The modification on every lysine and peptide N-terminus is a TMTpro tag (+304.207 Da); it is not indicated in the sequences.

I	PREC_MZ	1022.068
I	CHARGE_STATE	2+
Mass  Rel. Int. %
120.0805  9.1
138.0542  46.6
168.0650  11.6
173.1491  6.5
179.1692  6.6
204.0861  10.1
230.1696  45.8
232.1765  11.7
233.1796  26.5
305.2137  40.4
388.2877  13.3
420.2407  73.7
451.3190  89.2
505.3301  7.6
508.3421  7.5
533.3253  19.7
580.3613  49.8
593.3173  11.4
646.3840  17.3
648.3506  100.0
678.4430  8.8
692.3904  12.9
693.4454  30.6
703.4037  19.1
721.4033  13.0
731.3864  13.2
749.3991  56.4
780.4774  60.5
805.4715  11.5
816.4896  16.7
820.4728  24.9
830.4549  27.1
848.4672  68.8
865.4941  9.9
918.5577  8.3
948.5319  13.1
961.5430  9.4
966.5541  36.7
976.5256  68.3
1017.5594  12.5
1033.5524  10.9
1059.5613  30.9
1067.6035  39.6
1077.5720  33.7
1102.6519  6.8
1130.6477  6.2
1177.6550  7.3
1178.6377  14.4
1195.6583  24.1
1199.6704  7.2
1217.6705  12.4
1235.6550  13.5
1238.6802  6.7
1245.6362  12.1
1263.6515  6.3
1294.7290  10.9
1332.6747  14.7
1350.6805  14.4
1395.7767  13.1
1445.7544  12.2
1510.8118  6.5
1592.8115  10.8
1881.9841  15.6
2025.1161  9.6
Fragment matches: y1 +K (451.32), y2 +E (580.36), y3 +L (693.45), y4 +S (780.48), y5 +W (966.55), y6 +T (1067.60), y7 +Q (1195.66), y8 +V (1294.73), y9 +T (1395.78), y10 +D (1510.81), b1 +D (420.24), b2 +L (533.33), b3 +D (648.35), b4 +T (749.40), b5 +V (848.47), b6 +Q (976.53), b7 +T (1077.57), b8 +W (1263.65), b9 +S (1350.68), b11 +LE (1592.81), y7-H2O (1177.66), y7-NH3 (1178.64), b4-H2O (731.39), b5-H2O (830.45), b7-H2O (1059.56), b8-H2O (1245.64), b9-H2O (1332.67), b10-H2O (1445.75), a2 (505.33), a4 (721.40), a5 (820.47), a6 (948.53), a8 (1235.66), whole tag (305.21)
ID: DLDTVQTWSLEK
Match confidence: very high
Mods: only the fixed ones; Monoisotopic mass: 2042.1181 Da; Explained intensity: 72%; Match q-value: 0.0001; Organism: Mus musculus; Neutral mass: 2042.121 Da

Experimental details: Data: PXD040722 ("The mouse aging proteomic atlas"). Origin (species): Mus musculus. Experimental condition: strain: C57BL/6J; genotype: wild type; mixed in run: ages 6, 15, 24 and 30 months. Digestion protease: trypsin. The data come from Orbitrap Fusion Lumos.